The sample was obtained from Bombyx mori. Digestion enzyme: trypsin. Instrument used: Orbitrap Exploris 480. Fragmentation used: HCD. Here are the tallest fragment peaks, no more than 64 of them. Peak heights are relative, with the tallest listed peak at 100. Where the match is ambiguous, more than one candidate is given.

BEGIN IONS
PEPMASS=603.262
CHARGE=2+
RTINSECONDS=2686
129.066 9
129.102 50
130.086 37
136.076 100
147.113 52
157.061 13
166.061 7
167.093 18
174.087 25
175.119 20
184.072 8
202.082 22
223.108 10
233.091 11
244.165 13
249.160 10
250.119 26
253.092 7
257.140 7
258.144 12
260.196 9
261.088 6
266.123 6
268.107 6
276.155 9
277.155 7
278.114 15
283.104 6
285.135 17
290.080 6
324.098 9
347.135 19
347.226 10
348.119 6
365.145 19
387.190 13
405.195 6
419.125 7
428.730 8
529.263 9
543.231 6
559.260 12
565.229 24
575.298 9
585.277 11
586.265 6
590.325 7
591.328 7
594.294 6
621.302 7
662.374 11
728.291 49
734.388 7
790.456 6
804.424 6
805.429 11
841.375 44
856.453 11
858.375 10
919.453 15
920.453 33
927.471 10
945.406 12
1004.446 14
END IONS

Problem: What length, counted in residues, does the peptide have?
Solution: 9 residues.

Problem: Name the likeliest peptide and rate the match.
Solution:
1) NSYIYC(cam)EEK | very high

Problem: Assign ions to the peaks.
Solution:
  136.076 immonium Y
  147.113 y1
  129.102 y1-H2O
  728.291 y5
  841.375 y6
  130.086 y1-NH3
  174.087 a2
  565.229 y4
  202.082 b2
  365.145 b3
  347.135 b3-H2O
  1004.446 y7
  387.190 y3-H2O
  258.144 y2-H2O
  249.160 int. YI-CO
  276.155 y2
  184.072 b2-H2O
  419.125 int. C(cam)EE
  277.155 int. YI
  405.195 y3
  348.119 b3-NH3
  290.080 int. C(cam)E

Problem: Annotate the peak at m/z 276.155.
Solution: m/z 276.155 is labelled y2, which refers to the last 2 residues (EK), charge 1+.

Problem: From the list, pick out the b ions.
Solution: b2 and b3.